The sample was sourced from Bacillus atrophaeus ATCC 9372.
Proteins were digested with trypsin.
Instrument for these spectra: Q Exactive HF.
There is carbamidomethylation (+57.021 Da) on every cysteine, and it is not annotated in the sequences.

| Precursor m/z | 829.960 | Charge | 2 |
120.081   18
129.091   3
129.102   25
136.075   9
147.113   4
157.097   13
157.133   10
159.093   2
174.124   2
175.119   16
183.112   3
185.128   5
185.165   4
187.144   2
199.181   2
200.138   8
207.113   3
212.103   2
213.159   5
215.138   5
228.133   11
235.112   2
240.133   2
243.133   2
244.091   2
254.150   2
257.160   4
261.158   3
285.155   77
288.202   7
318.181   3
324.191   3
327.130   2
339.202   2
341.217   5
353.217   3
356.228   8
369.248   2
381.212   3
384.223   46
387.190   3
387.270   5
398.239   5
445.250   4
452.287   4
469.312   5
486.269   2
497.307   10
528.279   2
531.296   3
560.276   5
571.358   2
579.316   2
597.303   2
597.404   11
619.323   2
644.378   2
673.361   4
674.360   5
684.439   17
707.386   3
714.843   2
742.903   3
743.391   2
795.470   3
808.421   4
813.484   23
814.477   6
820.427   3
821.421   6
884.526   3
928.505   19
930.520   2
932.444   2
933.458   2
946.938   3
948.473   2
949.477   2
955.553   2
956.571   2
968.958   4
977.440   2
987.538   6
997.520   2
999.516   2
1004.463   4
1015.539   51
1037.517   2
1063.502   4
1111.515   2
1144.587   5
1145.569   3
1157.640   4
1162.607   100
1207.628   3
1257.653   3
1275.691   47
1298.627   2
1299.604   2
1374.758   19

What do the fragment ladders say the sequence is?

The precursor sits at m/z 829.960 with charge 2+, so the neutral mass is 1657.905 Da.

y-ion series, C-terminus onward, starting at 19.018 (water plus a proton):
y1 175.119: +156.101 = R
y2 288.202: +113.083 = L/I
y3 387.270: +99.068 = V
y5 597.404: +210.134 = possibly L/I + P
y6 684.439: +87.035 = S
y7 813.484: +129.045 = E
y8 928.505: +115.021 = D
y9 1015.539: +87.034 = S
y10 1162.607: +147.068 = F
y11 1275.691: +113.084 = L/I
y12 1374.758: +99.067 = V
Subtract the last y ion from the whole peptide (MH+): 284.15 = possibly Q + R

b series, N-terminal residue first, counted from a proton (1.007):
b? 157.097: +156.090 = possibly R, or G + V
b? 285.155: +128.058 = Q
b? 384.223: +99.068 = V
b? 497.307: +113.084 = L/I
b? 644.378: +147.071 = F

Putting the steps together: <gap 156.090>QVLFSDES<gap 210.134>VLR. This is not a full sequence. Read L as L or I.

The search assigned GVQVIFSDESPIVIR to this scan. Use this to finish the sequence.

156.090 Da is GV, whose residues add up to 156.090.
210.134 Da is PI, whose residues add up to 210.137.
Total: 1657.904 Da calculated, 1657.905 Da from the precursor.

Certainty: high
Fragment ions: imm. F at 120.081, a2+ at 129.102, b2+ at 157.097, y1+ at 175.119, int. VI-CO at 185.165, int. VQ-CO at 200.138, int. VI at 213.159, int. VQ at 228.133, a3+ at 257.160, int. IF at 261.158, b3+ at 285.155, y2+ at 288.202, int. QVI at 341.217, a4+ at 356.228, b4+ at 384.223, y3+ at 387.270, y7-H2O++ at 398.239, a5+ at 469.312, b5+ at 497.307, y5+ at 597.404, b6+ at 644.378, y6+ at 684.439, y13-H2O++ at 742.903, y7-H2O+ at 795.470, y7+ at 813.484, y8+ at 928.505, y9-H2O+ at 997.520, y9+ at 1015.539, y10-H2O+ at 1144.587, y10+ at 1162.607, y11+ at 1275.691, y12+ at 1374.758
Likely also present: ALSDIAGKESDVSFDQFLDQAAR (3+), giving b2+ at 185.128, y4+ at 445.250, y5+ at 560.276, y6+ at 673.361, y7+ at 820.427